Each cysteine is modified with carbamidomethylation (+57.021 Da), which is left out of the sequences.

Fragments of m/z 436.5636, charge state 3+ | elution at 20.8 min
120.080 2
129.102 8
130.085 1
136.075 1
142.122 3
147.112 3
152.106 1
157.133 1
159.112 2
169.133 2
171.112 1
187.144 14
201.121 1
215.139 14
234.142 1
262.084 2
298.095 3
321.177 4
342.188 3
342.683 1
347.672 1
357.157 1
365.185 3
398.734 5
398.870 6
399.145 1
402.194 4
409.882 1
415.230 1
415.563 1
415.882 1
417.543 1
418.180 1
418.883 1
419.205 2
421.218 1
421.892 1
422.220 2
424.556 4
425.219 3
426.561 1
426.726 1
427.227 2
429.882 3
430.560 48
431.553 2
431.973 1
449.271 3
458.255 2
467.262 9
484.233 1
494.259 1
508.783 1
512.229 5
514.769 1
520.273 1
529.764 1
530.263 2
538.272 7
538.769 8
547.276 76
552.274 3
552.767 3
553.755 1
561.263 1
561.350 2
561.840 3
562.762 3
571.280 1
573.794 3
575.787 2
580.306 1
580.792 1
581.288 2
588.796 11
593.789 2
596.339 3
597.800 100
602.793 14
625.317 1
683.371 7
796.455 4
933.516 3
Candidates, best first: {"LTCHLSFKSSK": 0.99}
Formula: C57H94N16O17S | Explained intensity: 79% | Cleavages seen: 10 of 10
Annotated peaks: y1 +K 147.112, y2 +S 234.142, y3 +S 321.177, y4 +K 449.271, y5 +F 596.339, y6 +S 683.371, y6++ 342.188, y7 +L 796.455, y7++ 398.734, y8 +H 933.516, y8++ 467.262, y9++ +C 547.276, y9+++ 365.185, y10++ +T 597.800, y10+++ 398.870, b2 +LT 215.139, b4 +CH 512.229, b5 +L 625.317, b8++ +SFK 494.259, b10++ +SS 581.288, y1-H2O 129.102, y1-NH3 130.085, y8-H2O++ 458.255, y9-H2O++ 538.272, y9-NH3++ 538.769, y10-H2O++ 588.796, b3-H2O 357.157, b6-H2O++ 347.672, a2 187.144, a4 484.233, p-H2O+++ 430.560, int. LS 201.121, int. TC 262.084, int. CH 298.095, int. TCH 399.145, immonium F 120.080

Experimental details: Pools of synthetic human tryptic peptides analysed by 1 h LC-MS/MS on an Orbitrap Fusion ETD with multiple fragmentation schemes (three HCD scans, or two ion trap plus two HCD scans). Conditions of this sample: run type: standard. Fragment ions were generated by HCD. Source: synthetic peptides.